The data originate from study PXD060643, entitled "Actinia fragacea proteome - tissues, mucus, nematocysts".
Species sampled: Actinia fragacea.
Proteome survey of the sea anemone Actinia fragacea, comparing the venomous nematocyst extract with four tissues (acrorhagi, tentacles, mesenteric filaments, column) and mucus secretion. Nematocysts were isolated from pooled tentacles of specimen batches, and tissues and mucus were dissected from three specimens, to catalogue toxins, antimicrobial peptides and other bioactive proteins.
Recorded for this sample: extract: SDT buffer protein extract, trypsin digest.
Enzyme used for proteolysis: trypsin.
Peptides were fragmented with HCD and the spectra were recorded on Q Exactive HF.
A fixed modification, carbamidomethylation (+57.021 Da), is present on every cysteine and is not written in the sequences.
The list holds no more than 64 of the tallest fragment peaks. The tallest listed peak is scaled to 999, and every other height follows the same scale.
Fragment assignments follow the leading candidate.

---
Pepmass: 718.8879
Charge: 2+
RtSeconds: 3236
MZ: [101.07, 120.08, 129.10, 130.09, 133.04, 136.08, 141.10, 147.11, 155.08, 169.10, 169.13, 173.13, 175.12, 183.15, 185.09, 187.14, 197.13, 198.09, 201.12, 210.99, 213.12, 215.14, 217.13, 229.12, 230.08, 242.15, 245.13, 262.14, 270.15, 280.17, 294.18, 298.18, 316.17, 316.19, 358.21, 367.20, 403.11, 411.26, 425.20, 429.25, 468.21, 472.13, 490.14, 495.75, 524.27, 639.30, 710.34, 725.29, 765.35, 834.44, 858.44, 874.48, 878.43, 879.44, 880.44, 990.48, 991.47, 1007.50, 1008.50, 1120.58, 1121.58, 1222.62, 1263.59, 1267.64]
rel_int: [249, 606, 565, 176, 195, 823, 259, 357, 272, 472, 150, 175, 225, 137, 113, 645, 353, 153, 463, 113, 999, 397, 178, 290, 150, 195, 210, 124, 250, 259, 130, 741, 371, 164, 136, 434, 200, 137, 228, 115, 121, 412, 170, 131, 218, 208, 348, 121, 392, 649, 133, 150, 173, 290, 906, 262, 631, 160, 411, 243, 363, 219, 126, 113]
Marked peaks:
| m/z | ion |
|---|---|
| 147.11 | y1 +K |
| 262.14 | y2 +D |
| 425.20 | y3 +Y |
| 524.27 | y4 +V |
| 639.30 | y5 +D |
| 710.34 | y6 +A |
| 880.44 | y8 +GI |
| 1008.50 | y9 +Q |
| 1121.58 | y10 +I |
| 1222.62 | y11 +T |
| 215.14 | b2 +LT |
| 316.19 | b3 +T |
| 129.10 | y1-H2O |
| 130.09 | y1-NH3 |
| 991.47 | y9-NH3 |
| 495.75 | y9-H2O++ |
| 197.13 | b2-H2O |
| 298.18 | b3-H2O |
| 411.26 | b4-H2O |
| 187.14 | a2 |
| 242.15 | int. IQ |
| 101.07 | immonium Q |
| 136.08 | immonium Y |
Assignment: LTTIQGIADVYDK (99%)
Mods: none | Elemental formula: C64H105N15O22 | Share of listed intensity explained: 45% | Protein: Eukaryotic translation initiation factor 1-like (LOC116301797, A0A6P8IJ77) | Precursor neutral mass: 1435.761 Da | Cleavage: one end was not made by the enzyme